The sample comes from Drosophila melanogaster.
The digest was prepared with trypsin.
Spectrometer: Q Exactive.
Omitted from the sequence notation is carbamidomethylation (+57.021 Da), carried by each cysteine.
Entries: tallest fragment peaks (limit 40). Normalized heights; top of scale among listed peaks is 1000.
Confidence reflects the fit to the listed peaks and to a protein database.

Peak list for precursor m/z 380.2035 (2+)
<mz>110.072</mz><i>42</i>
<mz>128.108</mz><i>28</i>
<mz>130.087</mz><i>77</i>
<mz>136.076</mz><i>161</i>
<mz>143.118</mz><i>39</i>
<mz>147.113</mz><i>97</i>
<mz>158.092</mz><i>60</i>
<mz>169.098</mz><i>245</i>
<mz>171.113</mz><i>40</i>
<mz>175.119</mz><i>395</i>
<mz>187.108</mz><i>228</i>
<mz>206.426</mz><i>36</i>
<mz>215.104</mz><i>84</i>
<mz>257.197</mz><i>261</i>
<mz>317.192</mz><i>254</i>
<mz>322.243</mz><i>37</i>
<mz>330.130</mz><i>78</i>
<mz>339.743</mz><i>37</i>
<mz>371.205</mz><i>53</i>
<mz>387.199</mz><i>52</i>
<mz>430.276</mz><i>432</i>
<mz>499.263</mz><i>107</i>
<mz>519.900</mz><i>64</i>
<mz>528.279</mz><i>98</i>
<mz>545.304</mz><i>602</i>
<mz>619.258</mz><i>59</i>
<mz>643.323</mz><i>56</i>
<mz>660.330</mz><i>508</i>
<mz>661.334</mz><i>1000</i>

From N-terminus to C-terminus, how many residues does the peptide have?
7 residues long.

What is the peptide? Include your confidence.
VDDIAAR (0.99)

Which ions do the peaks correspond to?
158.09 (y1-NH3); 175.12 (y1); 187.11 (a2); 215.10 (b2); 317.19 (y3); 330.13 (b3); 430.28 (y4); 528.28 (y5-NH3); 545.30 (y5); 660.33 (y6)

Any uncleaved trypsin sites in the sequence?
There are none.

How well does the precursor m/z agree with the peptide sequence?
Calculation gives m/z 380.2034, hence an error of +0.2 ppm.